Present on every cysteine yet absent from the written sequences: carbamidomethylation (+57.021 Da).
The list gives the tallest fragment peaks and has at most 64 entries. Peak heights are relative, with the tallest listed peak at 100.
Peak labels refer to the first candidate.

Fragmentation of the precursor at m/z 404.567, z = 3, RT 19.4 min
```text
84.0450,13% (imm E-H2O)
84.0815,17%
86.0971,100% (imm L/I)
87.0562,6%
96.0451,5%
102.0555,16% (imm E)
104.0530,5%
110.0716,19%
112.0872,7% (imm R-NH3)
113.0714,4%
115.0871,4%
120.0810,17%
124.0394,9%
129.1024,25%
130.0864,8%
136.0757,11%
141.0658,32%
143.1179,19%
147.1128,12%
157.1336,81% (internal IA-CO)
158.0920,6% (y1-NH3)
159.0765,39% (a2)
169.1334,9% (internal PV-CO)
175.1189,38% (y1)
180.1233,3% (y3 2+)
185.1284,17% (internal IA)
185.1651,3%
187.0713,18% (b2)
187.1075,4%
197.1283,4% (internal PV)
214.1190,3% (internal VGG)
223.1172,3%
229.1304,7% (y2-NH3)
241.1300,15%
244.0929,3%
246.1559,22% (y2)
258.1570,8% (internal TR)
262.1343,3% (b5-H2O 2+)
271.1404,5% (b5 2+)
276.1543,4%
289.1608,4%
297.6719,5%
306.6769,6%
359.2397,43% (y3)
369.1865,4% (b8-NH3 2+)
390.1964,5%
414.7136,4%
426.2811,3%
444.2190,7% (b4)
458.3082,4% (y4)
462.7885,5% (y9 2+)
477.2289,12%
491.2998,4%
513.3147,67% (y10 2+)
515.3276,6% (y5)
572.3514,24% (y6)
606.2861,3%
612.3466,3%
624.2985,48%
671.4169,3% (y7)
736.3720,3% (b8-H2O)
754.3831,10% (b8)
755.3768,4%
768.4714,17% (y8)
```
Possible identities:
#1 GETRPVGGVIAR, 0.99
Modifications: none
Monoisotopic mass: 1210.6782 Da
Explained intensity: 64%
Bond coverage: 10 of 11
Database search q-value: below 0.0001
Protein match: HIT domain-containing protein (MXAN_0521, Q1DEY3)
Position in protein: 19-30
Taxon: Myxococcus xanthus
Neutral mass: 1210.679 Da

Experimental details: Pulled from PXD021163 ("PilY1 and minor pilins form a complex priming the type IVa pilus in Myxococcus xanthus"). The specimen is from Myxococcus xanthus DK 1622. Recorded for this sample: strain: DK1622 derivative. Protease for the digest: trypsin. MS used: Q Exactive.